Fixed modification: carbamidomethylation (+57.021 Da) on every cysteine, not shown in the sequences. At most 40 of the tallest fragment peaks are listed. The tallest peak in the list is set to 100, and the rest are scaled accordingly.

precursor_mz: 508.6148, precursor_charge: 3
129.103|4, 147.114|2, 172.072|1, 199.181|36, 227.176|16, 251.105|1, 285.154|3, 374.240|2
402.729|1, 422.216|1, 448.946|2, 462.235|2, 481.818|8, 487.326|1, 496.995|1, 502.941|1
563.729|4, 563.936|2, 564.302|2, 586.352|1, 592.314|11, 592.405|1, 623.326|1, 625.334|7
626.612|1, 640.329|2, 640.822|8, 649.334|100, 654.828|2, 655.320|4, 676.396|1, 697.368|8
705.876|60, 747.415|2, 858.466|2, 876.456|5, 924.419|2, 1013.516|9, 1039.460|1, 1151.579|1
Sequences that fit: {"ILNGLHEEMLNLK": "99%"}
PTMs: none
Elemental formula: C67H114N18O20S
Calculated monoisotopic mass: 1522.8177 Da
Matched intensity: 84%
From protein: Ubiquitin carboxyl-terminal hydrolase 10 (USP10, Q14694)
Position in protein: 531-543
Observed mass: 1522.823 Da
What each peak is:
- 147.114: y1
- 374.240: y3
- 487.326: y4
- 747.415: y6
- 876.456: y7
- 1013.516: y8
- 592.314: y10 2+
- 649.334: y11 2+
- 705.876: y12 2+
- 227.176: b2
- 129.103: y1-H2O
- 640.329: y11-H2O 2+
- 640.822: y11-NH3 2+
- 697.368: y12-NH3 2+
- 199.181: a2
- 502.941: parent-NH3 3+
- 172.072: int(NG)
- 422.216: int(NGLH)

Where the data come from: In terms of species, the sample is from Homo sapiens. The method of fragmentation was HCD.